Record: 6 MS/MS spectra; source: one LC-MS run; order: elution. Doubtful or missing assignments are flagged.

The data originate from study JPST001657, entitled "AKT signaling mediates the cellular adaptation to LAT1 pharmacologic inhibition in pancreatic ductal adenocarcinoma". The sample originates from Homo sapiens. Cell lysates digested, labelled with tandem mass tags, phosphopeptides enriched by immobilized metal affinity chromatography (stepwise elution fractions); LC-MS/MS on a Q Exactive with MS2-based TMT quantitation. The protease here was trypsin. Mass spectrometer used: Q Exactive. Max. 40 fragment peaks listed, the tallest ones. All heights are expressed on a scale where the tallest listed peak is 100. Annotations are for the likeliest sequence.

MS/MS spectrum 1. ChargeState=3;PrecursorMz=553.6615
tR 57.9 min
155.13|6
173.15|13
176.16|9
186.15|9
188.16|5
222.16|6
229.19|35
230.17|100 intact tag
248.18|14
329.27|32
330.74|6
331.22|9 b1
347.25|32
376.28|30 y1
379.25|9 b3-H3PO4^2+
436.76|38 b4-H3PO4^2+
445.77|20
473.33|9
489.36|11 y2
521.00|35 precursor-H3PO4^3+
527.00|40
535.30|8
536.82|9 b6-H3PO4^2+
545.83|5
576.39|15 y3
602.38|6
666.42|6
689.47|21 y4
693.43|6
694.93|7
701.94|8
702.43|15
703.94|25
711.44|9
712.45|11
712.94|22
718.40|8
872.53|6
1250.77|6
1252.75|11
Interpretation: [+229.1629]-TK[+229.1629]S[+79.9663]DLSLK[+229.1629] - probable, 95%
Bond coverage: 5 of 7; Residues whose order the peaks leave open: K2-D4

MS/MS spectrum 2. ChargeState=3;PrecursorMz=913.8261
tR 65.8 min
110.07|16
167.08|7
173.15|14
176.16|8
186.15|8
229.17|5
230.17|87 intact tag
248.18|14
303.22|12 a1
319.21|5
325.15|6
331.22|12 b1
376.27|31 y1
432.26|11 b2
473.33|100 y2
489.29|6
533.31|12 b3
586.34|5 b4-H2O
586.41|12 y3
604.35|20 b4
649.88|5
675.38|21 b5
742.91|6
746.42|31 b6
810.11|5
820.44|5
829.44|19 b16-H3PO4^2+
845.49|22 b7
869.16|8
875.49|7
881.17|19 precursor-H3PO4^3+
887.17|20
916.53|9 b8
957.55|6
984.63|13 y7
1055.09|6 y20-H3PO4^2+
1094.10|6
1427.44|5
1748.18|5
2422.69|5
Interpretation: [+229.1629]-TTTAAAVASTGPSSRS[+79.9663]PSTLLPK[+229.1629] - likely, 75%; alternatively [+229.1629]-TTTAAAVAS[+79.9663]TGPSSRSPSTLLPK[+229.1629] - unlikely, 5%; alternatively [+229.1629]-TTTAAAVASTGPSS[+79.9663]RSPSTLLPK[+229.1629] - unlikely, 5%; alternatively [+229.1629]-TTTAAAVASTGPS[+79.9663]SRSPSTLLPK[+229.1629] - unlikely, 5%

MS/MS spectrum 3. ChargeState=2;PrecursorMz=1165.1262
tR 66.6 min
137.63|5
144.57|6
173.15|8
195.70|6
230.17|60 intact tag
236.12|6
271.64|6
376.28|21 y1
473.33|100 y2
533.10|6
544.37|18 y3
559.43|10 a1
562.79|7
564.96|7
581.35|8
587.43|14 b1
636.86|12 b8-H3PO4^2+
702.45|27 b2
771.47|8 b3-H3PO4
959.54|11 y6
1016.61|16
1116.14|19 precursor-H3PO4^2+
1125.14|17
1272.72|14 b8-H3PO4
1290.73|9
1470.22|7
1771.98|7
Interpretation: [+229.1629]-K[+229.1629]DS[+79.9663]SSVVEWTQAPK[+229.1629] - possible, 55%; alternatively [+229.1629]-K[+229.1629]DSSS[+79.9663]VVEWTQAPK[+229.1629] - unlikely, 20%; alternatively [+229.1629]-K[+229.1629]DSS[+79.9663]SVVEWTQAPK[+229.1629] - unlikely, 15%; alternatively [+229.1629]-K[+229.1629]DSSSVVEWT[+79.9663]QAPK[+229.1629] - unlikely, 5%

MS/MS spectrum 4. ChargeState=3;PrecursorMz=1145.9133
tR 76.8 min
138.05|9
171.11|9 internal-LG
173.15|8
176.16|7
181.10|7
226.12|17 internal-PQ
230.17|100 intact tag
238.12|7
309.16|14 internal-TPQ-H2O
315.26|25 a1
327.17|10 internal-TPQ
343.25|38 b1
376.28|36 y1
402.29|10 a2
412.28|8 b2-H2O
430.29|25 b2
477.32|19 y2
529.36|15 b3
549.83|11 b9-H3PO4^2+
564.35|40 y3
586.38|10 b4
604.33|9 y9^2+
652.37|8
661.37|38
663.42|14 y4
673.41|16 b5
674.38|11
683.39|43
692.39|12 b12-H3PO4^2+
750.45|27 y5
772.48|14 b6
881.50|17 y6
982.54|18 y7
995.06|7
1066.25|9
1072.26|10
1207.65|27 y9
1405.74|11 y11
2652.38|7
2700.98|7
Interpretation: [+229.1629]-LSVGSVTS[+79.9663]RPSTPTLGT[+79.9663]PTPQTMSVSTK[+229.1629] - unlikely, 35%; alternatively [+229.1629]-LSVGSVT[+79.9663]SRPSTPTLGT[+79.9663]PTPQTMSVSTK[+229.1629] - unlikely, 25%; alternatively [+229.1629]-LSVGSVTS[+79.9663]RPSTPTLGTPT[+79.9663]PQTMSVSTK[+229.1629] - unlikely, 10%; alternatively [+229.1629]-LSVGSVTS[+79.9663]RPSTPT[+79.9663]LGTPTPQTMSVSTK[+229.1629] - unlikely, 5%

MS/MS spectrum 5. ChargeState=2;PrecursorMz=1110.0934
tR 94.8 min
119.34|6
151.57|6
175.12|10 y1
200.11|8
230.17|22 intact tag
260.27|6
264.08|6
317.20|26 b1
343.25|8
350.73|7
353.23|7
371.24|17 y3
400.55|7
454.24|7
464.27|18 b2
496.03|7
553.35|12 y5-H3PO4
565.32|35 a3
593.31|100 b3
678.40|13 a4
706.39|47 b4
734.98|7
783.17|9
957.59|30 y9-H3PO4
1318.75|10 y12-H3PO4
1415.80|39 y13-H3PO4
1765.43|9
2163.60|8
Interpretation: [+229.1629]-SFELPPYTPPPILS[+79.9663]PVR - confident, 99%
Bond coverage: 6 of 16; Residues whose order the peaks leave open: P5-S14, P15-V16

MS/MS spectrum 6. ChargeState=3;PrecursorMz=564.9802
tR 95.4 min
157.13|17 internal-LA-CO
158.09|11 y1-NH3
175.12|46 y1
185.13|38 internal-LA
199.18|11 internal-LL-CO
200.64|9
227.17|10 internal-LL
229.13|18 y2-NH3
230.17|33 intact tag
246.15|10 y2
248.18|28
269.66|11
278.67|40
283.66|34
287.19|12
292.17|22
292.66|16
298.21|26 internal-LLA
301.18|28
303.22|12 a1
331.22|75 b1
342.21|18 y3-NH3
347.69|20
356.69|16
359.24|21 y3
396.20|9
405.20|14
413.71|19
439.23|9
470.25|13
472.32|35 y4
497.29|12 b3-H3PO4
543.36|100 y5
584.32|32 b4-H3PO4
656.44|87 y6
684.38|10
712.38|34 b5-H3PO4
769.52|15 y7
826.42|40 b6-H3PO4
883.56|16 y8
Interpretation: [+229.1629]-TPS[+79.9663]SQNLLALLAR - possible, 60%; alternatively [+229.1629]-TPSS[+79.9663]QNLLALLAR - unlikely, 30%; alternatively [+229.1629]-T[+79.9663]PSSQNLLALLAR - unlikely, 5%